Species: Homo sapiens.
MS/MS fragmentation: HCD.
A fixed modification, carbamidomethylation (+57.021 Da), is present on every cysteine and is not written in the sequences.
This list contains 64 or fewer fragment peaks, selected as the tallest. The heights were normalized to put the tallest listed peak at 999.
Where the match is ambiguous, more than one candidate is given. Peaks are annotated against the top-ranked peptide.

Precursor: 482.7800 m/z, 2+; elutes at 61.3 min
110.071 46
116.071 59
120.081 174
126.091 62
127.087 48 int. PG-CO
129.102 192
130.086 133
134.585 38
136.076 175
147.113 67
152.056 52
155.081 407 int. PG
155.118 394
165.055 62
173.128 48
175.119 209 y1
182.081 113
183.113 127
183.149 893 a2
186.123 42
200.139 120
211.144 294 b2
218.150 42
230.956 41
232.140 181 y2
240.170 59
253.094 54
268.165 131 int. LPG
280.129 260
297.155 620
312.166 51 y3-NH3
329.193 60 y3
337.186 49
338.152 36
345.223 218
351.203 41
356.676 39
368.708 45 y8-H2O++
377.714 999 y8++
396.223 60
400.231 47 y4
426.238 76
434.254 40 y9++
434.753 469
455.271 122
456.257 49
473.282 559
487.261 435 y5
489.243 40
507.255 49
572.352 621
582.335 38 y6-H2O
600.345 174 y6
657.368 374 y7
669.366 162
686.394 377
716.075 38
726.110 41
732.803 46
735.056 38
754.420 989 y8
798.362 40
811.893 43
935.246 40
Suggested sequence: PLPGLSAPGR 0.99
Theoretical neutral mass: 963.5502 Da; Precursor error: -4.9 ppm; Matched intensity: 46%; Protein's organism: Homo sapiens; Observed mass: 963.545 Da